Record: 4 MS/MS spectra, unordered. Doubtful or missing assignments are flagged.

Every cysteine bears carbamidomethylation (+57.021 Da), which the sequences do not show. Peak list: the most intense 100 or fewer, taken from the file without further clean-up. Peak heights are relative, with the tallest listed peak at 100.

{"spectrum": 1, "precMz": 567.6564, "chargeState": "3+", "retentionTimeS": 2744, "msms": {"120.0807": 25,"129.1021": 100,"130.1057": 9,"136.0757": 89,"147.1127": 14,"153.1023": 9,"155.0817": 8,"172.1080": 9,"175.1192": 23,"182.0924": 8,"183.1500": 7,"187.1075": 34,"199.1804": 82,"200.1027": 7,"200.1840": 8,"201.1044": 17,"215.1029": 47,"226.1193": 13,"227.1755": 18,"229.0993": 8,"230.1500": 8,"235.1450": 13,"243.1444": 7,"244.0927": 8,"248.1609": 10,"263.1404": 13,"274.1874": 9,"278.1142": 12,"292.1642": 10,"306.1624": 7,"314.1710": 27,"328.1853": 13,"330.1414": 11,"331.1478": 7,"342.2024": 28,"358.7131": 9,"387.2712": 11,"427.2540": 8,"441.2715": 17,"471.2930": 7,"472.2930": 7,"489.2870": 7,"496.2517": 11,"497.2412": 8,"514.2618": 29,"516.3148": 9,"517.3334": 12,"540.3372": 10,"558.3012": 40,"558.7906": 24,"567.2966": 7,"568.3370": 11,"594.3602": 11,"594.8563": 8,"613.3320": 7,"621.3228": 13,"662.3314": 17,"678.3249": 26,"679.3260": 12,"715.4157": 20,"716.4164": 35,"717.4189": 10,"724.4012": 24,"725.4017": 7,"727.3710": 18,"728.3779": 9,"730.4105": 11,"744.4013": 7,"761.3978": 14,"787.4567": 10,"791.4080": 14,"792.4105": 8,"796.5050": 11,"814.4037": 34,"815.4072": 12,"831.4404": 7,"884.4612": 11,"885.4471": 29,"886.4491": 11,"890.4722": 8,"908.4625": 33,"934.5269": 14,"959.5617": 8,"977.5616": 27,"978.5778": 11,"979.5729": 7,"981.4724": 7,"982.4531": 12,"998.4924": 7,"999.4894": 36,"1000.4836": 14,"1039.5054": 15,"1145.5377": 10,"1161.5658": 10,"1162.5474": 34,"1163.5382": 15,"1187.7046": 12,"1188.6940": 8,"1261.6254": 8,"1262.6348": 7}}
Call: KNPSSPLYT[Dehydrated]TLGVITK (0.45); or KNPSSPLYTT[Dehydrated]LGVITK (0.45)
Same sequence; the site is what is uncertain.
Peak labels for the leading candidate: {"147.1127": "y1", "248.1609": "y2", "517.3334": "y5", "977.5616": "y9", "489.2870": "y9(2+)", "1187.7046": "y11", "594.3602": "y11(2+)", "243.1444": "b2", "514.2618": "b5", "306.1624": "b6(2+)", "724.4012": "b7", "621.3228": "b12(2+)", "129.1021": "y1-H2O", "230.1500": "y2-H2O", "959.5617": "y9-H2O", "226.1193": "b2-NH3", "496.2517": "b5-H2O", "497.2412": "b5-NH3", "136.0757": "Imm-Y", "130.1057": "y1-H2O+i", "594.8563": "y11(2+)+i", "725.4017": "b7+i"}

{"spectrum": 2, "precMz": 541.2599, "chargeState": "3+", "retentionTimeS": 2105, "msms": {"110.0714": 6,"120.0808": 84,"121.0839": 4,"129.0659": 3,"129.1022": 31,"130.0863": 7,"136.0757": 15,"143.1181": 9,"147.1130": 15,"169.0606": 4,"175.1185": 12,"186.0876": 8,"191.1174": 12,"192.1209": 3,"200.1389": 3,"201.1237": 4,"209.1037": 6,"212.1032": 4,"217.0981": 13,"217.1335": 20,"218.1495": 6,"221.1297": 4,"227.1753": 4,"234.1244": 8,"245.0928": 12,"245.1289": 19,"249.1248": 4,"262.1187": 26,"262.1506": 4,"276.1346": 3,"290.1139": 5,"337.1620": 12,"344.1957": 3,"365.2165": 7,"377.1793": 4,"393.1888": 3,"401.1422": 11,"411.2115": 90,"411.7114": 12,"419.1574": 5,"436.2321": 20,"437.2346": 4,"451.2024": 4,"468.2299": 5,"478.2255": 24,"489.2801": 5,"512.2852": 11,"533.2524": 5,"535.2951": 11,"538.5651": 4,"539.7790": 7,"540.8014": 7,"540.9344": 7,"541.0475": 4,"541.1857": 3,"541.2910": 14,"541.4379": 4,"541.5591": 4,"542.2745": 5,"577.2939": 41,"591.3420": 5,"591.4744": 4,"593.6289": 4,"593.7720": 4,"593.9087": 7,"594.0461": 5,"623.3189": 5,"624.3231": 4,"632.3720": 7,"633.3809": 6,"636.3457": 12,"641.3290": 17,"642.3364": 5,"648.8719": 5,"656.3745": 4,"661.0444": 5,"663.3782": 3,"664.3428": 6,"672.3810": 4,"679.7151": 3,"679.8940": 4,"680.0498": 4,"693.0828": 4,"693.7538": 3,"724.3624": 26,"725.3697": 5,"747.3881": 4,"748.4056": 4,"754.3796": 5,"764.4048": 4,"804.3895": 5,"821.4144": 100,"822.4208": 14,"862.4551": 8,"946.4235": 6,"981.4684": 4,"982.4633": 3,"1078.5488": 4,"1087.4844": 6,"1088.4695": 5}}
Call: AHQVVED[Dehydrated]GYEFFAK (0.85)
Calculated monoisotopic mass: 1620.7573 Da
Peak labels: {"147.1130": "y1", "218.1495": "y2", "365.2165": "y3", "512.2852": "y4", "641.3290": "y5", "804.3895": "y6", "1087.4844": "y9", "593.7720": "y10(2+)", "209.1037": "b2", "337.1620": "b3", "436.2321": "b4", "535.2951": "b5", "664.3428": "b6", "129.1022": "y1-H2O", "130.0863": "y1-NH3", "200.1389": "y2-H2O", "201.1237": "y2-NH3", "623.3189": "y5-H2O", "636.3457": "a6", "110.0714": "Imm-H", "120.0808": "Imm-F", "136.0757": "Imm-Y", "121.0839": "Imm-F+i", "437.2346": "b4+i", "624.3231": "y5-H2O+i", "642.3364": "y5+i"}

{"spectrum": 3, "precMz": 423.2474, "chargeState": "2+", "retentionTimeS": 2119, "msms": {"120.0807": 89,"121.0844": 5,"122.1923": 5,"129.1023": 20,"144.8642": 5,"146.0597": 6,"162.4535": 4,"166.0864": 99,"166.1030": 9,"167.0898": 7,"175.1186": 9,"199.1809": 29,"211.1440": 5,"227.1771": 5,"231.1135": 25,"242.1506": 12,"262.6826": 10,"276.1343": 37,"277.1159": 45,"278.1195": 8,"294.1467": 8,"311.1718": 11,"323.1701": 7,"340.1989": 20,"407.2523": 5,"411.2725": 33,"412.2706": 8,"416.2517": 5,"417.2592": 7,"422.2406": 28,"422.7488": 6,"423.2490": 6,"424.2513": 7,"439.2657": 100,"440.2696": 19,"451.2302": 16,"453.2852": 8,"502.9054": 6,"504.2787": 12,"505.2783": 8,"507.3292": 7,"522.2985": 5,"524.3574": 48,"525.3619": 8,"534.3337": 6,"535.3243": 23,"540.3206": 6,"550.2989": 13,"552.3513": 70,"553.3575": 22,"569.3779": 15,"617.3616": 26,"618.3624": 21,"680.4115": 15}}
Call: [Delta:H(2)C(2)]-KGQVIQF (0.35)
Peak labels: {"166.0864": "y1", "294.1467": "y2", "340.1989": "b3", "439.2657": "b4", "552.3513": "b5", "680.4115": "b6", "276.1343": "y2-H2O", "277.1159": "y2-NH3", "323.1701": "b3-NH3", "535.3243": "b5-NH3", "411.2725": "a4", "524.3574": "a5", "423.2490": "parent(2+)", "242.1506": "internal IQ", "120.0807": "Imm-F", "121.0844": "Imm-F+i", "167.0898": "y1+i", "278.1195": "y2-NH3+i", "440.2696": "b4+i", "525.3619": "a5+i", "553.3575": "b5+i"}

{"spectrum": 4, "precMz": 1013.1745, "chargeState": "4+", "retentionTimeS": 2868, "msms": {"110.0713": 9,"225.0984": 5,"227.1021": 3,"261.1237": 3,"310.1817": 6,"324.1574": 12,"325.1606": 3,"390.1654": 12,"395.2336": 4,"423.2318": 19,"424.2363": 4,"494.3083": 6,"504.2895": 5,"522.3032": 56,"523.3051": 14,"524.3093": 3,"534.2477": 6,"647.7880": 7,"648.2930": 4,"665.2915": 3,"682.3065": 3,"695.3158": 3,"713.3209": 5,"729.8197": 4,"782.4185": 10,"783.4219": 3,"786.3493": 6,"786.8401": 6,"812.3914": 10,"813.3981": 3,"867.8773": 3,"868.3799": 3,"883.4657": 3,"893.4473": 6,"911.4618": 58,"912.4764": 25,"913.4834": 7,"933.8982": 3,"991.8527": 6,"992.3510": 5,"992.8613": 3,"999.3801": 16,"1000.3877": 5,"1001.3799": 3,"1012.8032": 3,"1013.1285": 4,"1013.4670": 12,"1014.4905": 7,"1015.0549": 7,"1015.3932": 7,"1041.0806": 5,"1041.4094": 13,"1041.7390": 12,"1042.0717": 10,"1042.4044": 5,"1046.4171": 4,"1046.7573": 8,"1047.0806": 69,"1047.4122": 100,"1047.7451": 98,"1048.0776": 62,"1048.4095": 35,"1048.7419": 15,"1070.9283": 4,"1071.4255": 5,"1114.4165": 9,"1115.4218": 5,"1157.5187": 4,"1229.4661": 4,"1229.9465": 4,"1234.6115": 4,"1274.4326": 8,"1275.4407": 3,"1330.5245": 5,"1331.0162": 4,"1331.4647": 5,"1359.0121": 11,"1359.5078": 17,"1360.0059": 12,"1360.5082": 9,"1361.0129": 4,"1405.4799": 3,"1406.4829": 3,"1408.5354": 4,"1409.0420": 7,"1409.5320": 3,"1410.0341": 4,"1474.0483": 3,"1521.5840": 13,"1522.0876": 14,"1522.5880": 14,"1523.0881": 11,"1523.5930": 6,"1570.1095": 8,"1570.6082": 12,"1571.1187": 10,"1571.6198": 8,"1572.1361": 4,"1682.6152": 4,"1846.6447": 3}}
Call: HSVVVPYEPPEVGSDCTTIHYNYMCN[Deamidated]SSCMGGMNR (0.99)
Calculated monoisotopic mass: 4048.6617 Da
Peak labels: {"534.2477": "y5", "665.2915": "y6", "999.3801": "y9", "1114.4165": "y10", "1274.4326": "y11", "1405.4799": "y12", "991.8527": "y16(2+)", "1229.4661": "y20(2+)", "1359.0121": "y23(2+)", "1408.5354": "y24(2+)", "1521.5840": "y26(2+)", "1570.1095": "y27(2+)", "1047.0806": "y27(3+)", "225.0984": "b2", "423.2318": "b4", "522.3032": "b5", "310.1817": "b6(2+)", "782.4185": "b7", "911.4618": "b8", "1234.6115": "b11", "504.2895": "b5-H2O", "893.4473": "b8-H2O", "494.3083": "a5", "883.4657": "a8", "227.1021": "internal EP", "261.1237": "internal PY", "324.1574": "internal EPP", "390.1654": "internal PYE", "110.0713": "Imm-H", "325.1606": "internal EPP+i", "424.2363": "b4+i", "523.3051": "b5+i", "524.3093": "b5+2i", "783.4219": "b7+i", "992.3510": "y16(2+)+i", "992.8613": "y16(2+)+2i", "1000.3877": "y9+i", "1047.4122": "y27(3+)+i", "1047.7451": "y27(3+)+2i", "1048.0776": "y27(3+)+3i", "1115.4218": "y10+i", "1275.4407": "y11+i", "1359.5078": "y23(2+)+i", "1360.0059": "y23(2+)+2i", "1360.5082": "y23(2+)+3i", "1406.4829": "y12+i", "1409.0420": "y24(2+)+i", "1409.5320": "y24(2+)+2i", "1410.0341": "y24(2+)+3i", "1522.0876": "y26(2+)+i", "1522.5880": "y26(2+)+2i", "1523.0881": "y26(2+)+3i", "1570.6082": "y27(2+)+i", "1571.1187": "y27(2+)+2i", "1571.6198": "y27(2+)+3i"}

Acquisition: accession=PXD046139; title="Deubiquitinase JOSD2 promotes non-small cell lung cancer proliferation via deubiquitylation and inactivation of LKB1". Sample source (organism): Homo sapiens. The sample: material: cell lysate affinity pull-down. Cleaved with trypsin. How were the spectra acquired? On Q Exactive Plus, using HCD.